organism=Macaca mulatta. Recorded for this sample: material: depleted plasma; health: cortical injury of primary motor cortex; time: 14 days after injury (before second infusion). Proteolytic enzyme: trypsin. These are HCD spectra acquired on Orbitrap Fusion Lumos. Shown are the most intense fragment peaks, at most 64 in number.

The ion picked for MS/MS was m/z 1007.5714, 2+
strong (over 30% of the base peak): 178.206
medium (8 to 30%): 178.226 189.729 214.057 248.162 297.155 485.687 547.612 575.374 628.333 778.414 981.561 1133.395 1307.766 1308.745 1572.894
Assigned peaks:
ion	m/z
y2 +TK	248.162
y5 +LTL	575.374
y9	981.561
y13	1307.766
y16 +GAH	1572.894
b9	778.414
Top hit: SAGLLGAHAAAITAYALTLTK
Chance of being right: 90%
Lower-ranked matches: none close
Modified residues: none | Monoisotopic mass: 2013.1259 Da | Precursor error: +1.2 ppm | Cleavages seen: 6 of 20 | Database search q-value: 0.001 | Observed mass: 2013.128 Da | Peptide ends: one end was not made by the enzyme | Residues whose order the peaks leave open: S1-L5, G6-H8, A10-I12, T13-A16, L17-L19, T20-K21